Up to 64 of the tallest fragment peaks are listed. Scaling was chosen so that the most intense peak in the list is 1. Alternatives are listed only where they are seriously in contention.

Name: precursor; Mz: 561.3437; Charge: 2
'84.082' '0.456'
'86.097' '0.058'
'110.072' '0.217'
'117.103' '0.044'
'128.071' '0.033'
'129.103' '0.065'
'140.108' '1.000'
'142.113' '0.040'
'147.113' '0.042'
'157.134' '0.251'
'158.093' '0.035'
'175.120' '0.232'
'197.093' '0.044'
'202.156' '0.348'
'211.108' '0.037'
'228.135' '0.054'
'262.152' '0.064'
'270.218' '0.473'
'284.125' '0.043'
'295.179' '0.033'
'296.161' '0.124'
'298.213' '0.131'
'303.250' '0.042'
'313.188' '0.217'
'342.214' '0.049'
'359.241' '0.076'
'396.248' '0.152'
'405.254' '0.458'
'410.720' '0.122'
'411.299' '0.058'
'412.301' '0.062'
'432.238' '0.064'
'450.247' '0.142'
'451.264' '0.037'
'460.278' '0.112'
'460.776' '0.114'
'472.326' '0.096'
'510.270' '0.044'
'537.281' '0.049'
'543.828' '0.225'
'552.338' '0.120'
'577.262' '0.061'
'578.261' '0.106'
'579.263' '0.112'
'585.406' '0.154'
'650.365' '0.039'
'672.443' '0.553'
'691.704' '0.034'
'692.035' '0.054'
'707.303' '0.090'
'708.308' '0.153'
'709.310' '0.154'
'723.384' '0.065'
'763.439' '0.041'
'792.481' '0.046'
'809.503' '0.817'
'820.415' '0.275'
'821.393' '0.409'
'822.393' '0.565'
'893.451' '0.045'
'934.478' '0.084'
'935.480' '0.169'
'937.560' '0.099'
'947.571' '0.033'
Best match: K[Propionyl]QHSLLK[Propionyl]R (strong, 85%)
Mods: propionylation on K1 and propionylation on K7 | Elemental formula: C50H88N16O13 | Calculated monoisotopic mass: 1120.6717 Da | Precursor error: +1.0 ppm | Explained intensity: 49% | Bond coverage: 7 of 7 | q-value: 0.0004 | Protein: Small ribosomal subunit protein uS19 (RPS15, P62841) | Protein positions: 52-59 | Taxon: Homo sapiens | Residues whose order the peaks leave open: none
Fragment matches:
'84.082' '0.456' "?"
'86.097' '0.058' "immonium L/I"
'110.072' '0.217' "immonium H"
'117.103' '0.044' "?"
'128.071' '0.033' "?"
'129.103' '0.065' "?"
'140.108' '1.000' "?"
'142.113' '0.040' "?"
'147.113' '0.042' "?"
'157.134' '0.251' "a1"
'158.093' '0.035' "y1-NH3"
'175.120' '0.232' "y1"
'197.093' '0.044' "?"
'202.156' '0.348' "?"
'211.108' '0.037' "?"
'228.135' '0.054' "?"
'262.152' '0.064' "?"
'270.218' '0.473' "int LK[Propionyl]-CO"
'284.125' '0.043' "?"
'295.179' '0.033' "b2-H2O"
'296.161' '0.124' "b2-NH3"
'298.213' '0.131' "int LK[Propionyl]"
'303.250' '0.042' "?"
'313.188' '0.217' "b2"
'342.214' '0.049' "y2-NH3"
'359.241' '0.076' "y2"
'396.248' '0.152' "y6-H2O++"
'405.254' '0.458' "y6++"
'410.720' '0.122' "?"
'411.299' '0.058' "int LLK[Propionyl]"
'412.301' '0.062' "?"
'432.238' '0.064' "b3-H2O"
'450.247' '0.142' "b3"
'451.264' '0.037' "?"
'460.278' '0.112' "y7-H2O++"
'460.776' '0.114' "y7-NH3++"
'472.326' '0.096' "y3"
'510.270' '0.044' "?"
'537.281' '0.049' "b4"
'543.828' '0.225' "?"
'552.338' '0.120' "prec-H2O++"
'577.262' '0.061' "?"
'578.261' '0.106' "?"
'579.263' '0.112' "?"
'585.406' '0.154' "y4"
'650.365' '0.039' "b5"
'672.443' '0.553' "y5"
'691.704' '0.034' "?"
'692.035' '0.054' "?"
'707.303' '0.090' "?"
'708.308' '0.153' "?"
'709.310' '0.154' "?"
'723.384' '0.065' "?"
'763.439' '0.041' "?"
'792.481' '0.046' "y6-NH3"
'809.503' '0.817' "y6"
'820.415' '0.275' "?"
'821.393' '0.409' "?"
'822.393' '0.565' "?"
'893.451' '0.045' "?"
'934.478' '0.084' "?"
'935.480' '0.169' "?"
'937.560' '0.099' "y7"
'947.571' '0.033' "b7"

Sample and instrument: Sample source (organism): Homo sapiens. Experimental condition: strain: U2OS; material: cells (histone gel bands from total extract). Proteins were digested with trypsin. The instrument in this experiment was Q Exactive HF; ions were fragmented by HCD.